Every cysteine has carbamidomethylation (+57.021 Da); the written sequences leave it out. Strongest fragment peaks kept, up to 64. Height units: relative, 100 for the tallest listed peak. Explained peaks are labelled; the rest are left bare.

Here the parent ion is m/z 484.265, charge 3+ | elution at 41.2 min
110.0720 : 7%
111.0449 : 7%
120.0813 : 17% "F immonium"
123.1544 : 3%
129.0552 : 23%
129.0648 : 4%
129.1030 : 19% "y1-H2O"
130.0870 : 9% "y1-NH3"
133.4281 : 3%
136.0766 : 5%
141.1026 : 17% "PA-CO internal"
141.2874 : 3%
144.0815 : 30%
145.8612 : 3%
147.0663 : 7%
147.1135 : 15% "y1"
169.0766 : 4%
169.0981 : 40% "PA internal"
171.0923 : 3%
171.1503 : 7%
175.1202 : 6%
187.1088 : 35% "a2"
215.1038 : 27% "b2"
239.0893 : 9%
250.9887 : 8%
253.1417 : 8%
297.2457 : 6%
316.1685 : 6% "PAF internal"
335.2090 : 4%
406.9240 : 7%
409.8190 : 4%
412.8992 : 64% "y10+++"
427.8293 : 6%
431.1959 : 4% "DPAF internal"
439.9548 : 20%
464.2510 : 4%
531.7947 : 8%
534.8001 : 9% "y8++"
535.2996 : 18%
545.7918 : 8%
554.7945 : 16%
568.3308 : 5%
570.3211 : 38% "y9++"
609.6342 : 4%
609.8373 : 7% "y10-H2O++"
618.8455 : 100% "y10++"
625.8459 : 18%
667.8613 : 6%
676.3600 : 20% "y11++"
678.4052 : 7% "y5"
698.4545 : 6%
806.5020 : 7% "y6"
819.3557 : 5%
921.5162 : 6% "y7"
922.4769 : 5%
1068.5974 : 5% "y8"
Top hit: VDPAFDKDRFLK - 0.99
Formula: C67H103N17O19; Calculated mass: 1449.7616 Da; Intensity explained: 61%; Source protein: Mitochondrial import inner membrane translocase subunit TIM44 (TIMM44, O43615); Protein positions: 306-317; Protein's organism: Homo sapiens; Measured neutral mass: 1449.773 Da; Order not fixed by the main ion series: D8-L11

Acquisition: organism=Homo sapiens. The digestion used trypsin. For these spectra the fragmentation method was HCD.